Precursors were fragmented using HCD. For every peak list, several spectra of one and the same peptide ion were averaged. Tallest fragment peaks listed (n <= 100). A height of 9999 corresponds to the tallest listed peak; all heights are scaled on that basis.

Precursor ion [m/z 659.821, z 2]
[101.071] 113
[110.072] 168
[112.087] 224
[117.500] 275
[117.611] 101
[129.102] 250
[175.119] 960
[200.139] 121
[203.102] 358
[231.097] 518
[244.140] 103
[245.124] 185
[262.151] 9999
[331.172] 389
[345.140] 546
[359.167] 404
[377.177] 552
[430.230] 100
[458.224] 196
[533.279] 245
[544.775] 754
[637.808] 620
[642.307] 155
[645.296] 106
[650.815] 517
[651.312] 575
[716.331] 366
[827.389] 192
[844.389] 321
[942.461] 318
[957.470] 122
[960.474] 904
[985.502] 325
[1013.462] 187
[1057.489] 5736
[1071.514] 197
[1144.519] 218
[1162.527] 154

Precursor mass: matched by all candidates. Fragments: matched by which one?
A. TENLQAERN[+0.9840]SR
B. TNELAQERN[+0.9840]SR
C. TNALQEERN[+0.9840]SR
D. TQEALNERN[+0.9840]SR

Result: A, TENLQAERN[+0.9840]SR. Matching the b and y ions to the spectrum gives 11 for A, 9 for B, 7 for C and 9 for D.

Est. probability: 0.99
Peak labels: 262.151 (y2), 1057.489 (b9), 175.119 (y1), 544.775 (y9(2+)), 651.312 (precursor-NH3(2+)), 377.177 (y3), 345.140 (b3), 231.097 (b2), 650.815 (precursor-H2O(2+)), 359.167 (y3-H2O), 716.331 (y6-NH3), 203.102 (a2), 844.389 (y7-NH3), 942.461 (b8), 533.279 (y4), 112.087 (imm(R-NH3)), 1144.519 (b10), 1071.514 (y9-NH3), 458.224 (b4), 245.124 (y2-NH3), 957.470 (y8-NH3), 101.071 (imm(Q)), 645.296 (y5-NH3), 244.140 (y2-H2O), 430.230 (a4)